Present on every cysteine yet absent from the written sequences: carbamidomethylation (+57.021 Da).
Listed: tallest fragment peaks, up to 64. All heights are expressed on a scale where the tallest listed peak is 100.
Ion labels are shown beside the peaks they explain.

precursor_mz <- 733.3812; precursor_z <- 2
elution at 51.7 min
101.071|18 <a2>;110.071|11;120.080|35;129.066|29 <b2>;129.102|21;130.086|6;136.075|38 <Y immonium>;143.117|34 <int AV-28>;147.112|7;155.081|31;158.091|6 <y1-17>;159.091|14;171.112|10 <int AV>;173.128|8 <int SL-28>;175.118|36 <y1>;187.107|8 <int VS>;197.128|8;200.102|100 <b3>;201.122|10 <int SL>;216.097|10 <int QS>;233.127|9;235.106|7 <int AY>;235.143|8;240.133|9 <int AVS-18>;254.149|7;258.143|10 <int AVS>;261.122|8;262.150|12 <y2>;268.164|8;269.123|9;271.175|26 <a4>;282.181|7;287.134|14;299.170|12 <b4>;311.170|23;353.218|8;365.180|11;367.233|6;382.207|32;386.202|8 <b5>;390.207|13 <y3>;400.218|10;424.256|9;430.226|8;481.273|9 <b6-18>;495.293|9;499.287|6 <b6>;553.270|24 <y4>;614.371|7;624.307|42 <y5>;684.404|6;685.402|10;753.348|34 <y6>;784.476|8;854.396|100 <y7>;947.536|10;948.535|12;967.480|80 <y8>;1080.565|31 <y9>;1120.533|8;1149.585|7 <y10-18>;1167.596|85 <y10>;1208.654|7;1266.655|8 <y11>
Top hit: GAAVSLLTEAYQSR
Estimated probability: 90%
Modifications: none
Chemical formula: C63H104N18O22
Calculated monoisotopic mass: 1464.7573 Da
Mass error: -6.4 ppm
Bonds covered: 12 of 13
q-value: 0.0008
Taxon: Phaeodactylum tricornutum
Precursor neutral mass: 1464.748 Da

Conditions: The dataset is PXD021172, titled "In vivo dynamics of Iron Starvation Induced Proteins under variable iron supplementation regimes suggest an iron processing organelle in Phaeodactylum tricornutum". Organism: Phaeodactylum tricornutum. Cleavage enzyme: trypsin. MS instrument: Q Exactive Plus.